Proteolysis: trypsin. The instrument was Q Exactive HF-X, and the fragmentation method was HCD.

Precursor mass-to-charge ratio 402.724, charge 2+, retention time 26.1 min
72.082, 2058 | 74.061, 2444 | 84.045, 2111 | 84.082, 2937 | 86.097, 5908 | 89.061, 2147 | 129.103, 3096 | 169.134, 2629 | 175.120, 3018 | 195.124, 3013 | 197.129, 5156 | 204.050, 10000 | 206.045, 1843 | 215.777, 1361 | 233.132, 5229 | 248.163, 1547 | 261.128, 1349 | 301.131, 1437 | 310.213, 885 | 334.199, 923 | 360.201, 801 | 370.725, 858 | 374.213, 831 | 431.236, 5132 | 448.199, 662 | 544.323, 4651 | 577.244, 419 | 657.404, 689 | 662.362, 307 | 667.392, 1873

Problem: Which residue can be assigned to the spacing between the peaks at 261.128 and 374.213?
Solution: The peaks are 113.085 apart, matching leucine or isoleucine (L/I) with residue mass 113.084.

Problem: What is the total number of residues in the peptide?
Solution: The peptide has 7 residues.

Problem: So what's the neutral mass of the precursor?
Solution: 803.433 Da; that is (m/z − 1.00728) times 2.

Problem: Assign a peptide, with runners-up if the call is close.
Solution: M[+15.9949]LIAANR, 0.99

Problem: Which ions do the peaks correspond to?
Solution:
175.120 y1 +R
360.201 y3 +AN
431.236 y4 +A
544.323 y5 +I
657.404 y6 +L
261.128 b2 +M[+15.9949]L
374.213 b3 +I
197.129 b2-CH4SO
310.213 b3-CH4SO
233.132 a2
370.725 p-CH4SO++
86.097 immonium L/I

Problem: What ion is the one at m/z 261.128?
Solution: The peak at m/z 261.128 is assigned to b2, which represents the first 2 residues (ML), charge 1+.

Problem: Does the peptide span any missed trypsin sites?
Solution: No missed sites.

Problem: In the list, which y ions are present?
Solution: y1, y3, y4, y5 and y6.